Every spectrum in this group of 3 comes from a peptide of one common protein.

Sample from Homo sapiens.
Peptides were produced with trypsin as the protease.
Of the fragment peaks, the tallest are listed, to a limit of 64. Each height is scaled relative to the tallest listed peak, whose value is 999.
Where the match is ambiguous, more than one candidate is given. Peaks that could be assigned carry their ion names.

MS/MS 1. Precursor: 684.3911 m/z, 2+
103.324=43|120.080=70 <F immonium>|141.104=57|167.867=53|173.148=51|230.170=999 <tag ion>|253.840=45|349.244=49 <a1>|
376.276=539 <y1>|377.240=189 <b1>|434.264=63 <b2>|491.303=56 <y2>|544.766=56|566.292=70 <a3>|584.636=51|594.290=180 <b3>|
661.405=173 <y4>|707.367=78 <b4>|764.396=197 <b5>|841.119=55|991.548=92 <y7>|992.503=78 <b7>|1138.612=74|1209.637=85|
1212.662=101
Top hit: [+229.1629]-FGC[+57.0215]IGIDK[+229.1629] [confident]

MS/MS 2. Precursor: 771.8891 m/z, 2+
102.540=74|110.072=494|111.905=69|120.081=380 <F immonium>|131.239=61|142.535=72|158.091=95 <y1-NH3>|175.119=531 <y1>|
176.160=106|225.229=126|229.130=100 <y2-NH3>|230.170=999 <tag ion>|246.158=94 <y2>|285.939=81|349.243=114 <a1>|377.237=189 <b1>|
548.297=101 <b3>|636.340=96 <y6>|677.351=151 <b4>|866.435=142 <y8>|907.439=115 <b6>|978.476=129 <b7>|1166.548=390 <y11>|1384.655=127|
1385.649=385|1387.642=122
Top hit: [+229.1629]-FGNETEAATFAR [confident]

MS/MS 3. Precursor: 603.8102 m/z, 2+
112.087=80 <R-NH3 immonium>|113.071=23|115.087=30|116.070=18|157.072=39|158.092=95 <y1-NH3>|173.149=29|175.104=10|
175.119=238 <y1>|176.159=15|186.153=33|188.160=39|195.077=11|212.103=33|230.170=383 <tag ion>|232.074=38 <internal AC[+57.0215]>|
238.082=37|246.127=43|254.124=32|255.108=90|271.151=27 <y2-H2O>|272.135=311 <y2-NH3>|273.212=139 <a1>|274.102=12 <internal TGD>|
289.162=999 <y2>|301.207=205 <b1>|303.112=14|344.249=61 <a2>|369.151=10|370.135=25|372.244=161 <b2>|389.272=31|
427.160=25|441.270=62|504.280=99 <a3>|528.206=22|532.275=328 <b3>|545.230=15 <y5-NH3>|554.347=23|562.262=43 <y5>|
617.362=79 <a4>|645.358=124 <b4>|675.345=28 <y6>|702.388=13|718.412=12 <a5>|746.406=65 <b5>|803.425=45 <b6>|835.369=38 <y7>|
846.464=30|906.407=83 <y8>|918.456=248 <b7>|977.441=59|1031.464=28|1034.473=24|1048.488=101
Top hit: [+229.1629]-AAC[+57.0215]ITGDNR [confident]

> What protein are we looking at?
Adenosine kinase (ADK, P55263).

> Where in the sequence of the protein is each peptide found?
FGCIGIDK (104-111), AACITGDNR (141-149), FGNETEAATFAR (238-249).

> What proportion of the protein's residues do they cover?
Coverage = 29/362 residues = 8%.